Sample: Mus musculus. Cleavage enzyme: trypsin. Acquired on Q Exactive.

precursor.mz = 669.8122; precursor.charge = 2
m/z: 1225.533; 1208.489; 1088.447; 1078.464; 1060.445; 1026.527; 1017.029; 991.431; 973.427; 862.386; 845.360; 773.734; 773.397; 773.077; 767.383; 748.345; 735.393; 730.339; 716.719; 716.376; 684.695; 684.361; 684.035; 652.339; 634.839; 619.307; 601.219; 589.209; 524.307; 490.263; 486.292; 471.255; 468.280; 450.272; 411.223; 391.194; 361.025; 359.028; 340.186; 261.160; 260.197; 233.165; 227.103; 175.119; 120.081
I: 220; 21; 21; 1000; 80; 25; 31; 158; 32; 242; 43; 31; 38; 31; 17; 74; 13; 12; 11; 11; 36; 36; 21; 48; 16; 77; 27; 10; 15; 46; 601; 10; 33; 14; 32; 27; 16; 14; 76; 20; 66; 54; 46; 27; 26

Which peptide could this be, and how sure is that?
IFSENEEVTDR
Match probability: 0.99
Other contenders: nothing close

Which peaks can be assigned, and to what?
120.081	immonium F
175.119	y1+
233.165	a2+
261.160	b2+
391.194	y3+
490.263	y4+
619.307	y5+
730.339	y6-H2O+
748.345	y6+
845.360	y7-NH3+
862.386	y7+
973.427	y8-H2O+
991.431	y8+
1060.445	y9-H2O+
1078.464	y9+
1225.533	y10+

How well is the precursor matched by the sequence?
The calculated m/z comes out at 669.8122, for an error of -0.1 ppm.

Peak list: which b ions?
b2.

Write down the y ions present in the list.
y1, y3, y4, y5, y6, y7, y8, y9 and y10.

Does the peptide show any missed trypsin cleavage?
Zero missed sites.